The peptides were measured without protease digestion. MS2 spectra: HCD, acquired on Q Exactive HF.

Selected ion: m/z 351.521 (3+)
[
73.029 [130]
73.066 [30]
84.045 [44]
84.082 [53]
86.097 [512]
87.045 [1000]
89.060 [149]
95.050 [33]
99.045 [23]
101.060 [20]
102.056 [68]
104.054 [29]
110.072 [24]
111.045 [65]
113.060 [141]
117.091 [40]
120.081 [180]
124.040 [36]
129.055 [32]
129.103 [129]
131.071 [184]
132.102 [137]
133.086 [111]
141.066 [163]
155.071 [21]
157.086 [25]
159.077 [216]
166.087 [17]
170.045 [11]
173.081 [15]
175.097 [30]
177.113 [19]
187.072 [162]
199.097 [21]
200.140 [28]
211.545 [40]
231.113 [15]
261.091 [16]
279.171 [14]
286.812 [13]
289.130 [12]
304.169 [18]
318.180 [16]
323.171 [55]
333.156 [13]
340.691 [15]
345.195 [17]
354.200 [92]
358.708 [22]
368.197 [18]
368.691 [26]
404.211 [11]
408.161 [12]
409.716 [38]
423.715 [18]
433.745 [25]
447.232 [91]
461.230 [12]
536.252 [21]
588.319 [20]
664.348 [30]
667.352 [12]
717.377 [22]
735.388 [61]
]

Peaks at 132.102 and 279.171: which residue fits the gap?
The peaks are 147.069 apart, matching phenylalanine (F) with residue mass 147.068.

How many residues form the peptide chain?
A total of 9 residues.

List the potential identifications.
1. GEAKKMEFL [99%]

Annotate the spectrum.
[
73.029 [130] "?"
73.066 [30] "?"
84.045 [44] "imm E-H2O"
84.082 [53] "imm K-NH3"
86.097 [512] "imm L/I"
87.045 [1000] "?"
89.060 [149] "?"
95.050 [33] "?"
99.045 [23] "?"
101.060 [20] "?"
102.056 [68] "imm E"
104.054 [29] "imm M"
110.072 [24] "?"
111.045 [65] "?"
113.060 [141] "?"
117.091 [40] "?"
120.081 [180] "imm F"
124.040 [36] "?"
129.055 [32] "?"
129.103 [129] "?"
131.071 [184] "?"
132.102 [137] "y1"
133.086 [111] "?"
141.066 [163] "?"
155.071 [21] "?"
157.086 [25] "?"
159.077 [216] "a2"
166.087 [17] "?"
170.045 [11] "?"
173.081 [15] "?"
175.097 [30] "?"
177.113 [19] "?"
187.072 [162] "b2"
199.097 [21] "?"
200.140 [28] "?"
211.545 [40] "?"
231.113 [15] "?"
261.091 [16] "?"
279.171 [14] "y2"
286.812 [13] "?"
289.130 [12] "?"
304.169 [18] "?"
318.180 [16] "?"
323.171 [55] "b6 2+"
333.156 [13] "?"
340.691 [15] "?"
345.195 [17] "?"
354.200 [92] "?"
358.708 [22] "?"
368.197 [18] "b4-H2O"
368.691 [26] "?"
404.211 [11] "?"
408.161 [12] "internal-MEF"
409.716 [38] "?"
423.715 [18] "?"
433.745 [25] "y7 2+"
447.232 [91] "?"
461.230 [12] "b8 2+"
536.252 [21] "internal-KMEF"
588.319 [20] "?"
664.348 [30] "?"
667.352 [12] "y5"
717.377 [22] "?"
735.388 [61] "?"
]

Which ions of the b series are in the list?
b2, b6 and b8.

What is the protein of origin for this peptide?
Integrator complex subunit 11 (INTS11, Q5TA45), residues 415 to 423.